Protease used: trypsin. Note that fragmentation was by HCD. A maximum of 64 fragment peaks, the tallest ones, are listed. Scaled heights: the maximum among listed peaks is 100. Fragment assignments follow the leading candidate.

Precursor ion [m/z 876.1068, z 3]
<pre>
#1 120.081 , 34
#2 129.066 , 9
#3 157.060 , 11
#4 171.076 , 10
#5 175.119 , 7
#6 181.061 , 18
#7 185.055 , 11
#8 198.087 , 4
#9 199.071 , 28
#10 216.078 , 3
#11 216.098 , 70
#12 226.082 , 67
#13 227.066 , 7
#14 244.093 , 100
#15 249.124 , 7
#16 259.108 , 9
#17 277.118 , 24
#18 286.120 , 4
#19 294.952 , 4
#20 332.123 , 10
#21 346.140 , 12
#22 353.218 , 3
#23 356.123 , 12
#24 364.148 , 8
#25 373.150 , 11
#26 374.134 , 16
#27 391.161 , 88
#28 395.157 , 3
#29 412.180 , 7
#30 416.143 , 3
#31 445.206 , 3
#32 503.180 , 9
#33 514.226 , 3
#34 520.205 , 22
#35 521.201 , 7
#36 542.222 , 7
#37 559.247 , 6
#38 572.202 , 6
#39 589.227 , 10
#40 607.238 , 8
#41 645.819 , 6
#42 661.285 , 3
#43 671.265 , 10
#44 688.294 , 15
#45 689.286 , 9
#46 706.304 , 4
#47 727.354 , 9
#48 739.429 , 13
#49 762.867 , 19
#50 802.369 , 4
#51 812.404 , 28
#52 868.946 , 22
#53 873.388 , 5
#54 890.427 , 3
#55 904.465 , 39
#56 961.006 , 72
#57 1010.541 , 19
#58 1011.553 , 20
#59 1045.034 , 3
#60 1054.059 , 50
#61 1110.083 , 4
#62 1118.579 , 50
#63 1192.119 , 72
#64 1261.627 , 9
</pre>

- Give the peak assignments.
  175.119  y1
739.429  y6
645.819  y10++
727.354  y11++
762.867  y12++
812.404  y13++
868.946  y14++
904.465  y15++
961.006  y16++
1010.541  y17++
1054.059  y18++
1118.579  y19++
1192.119  y20++
244.093  b2
391.161  b3
520.205  b4
607.238  b5
706.304  b6
890.427  b8
226.082  b2-H2O
227.066  b2-NH3
373.150  b3-H2O
374.134  b3-NH3
503.180  b4-NH3
589.227  b5-H2O
688.294  b6-H2O
802.369  b7-NH3
873.388  b8-NH3
216.098  a2
249.124  internal EF-CO
259.108  internal EF-H2O
277.118  internal EF
346.140  internal FES-H2O
364.148  internal FES
120.081  Imm-F

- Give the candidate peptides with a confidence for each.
  NEFESVLALVAYYQMEHRASLR (0.99)

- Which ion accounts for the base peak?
  m/z: 244.093 | Ion: b2 | Description: the first 2 residues (NE), charge 1+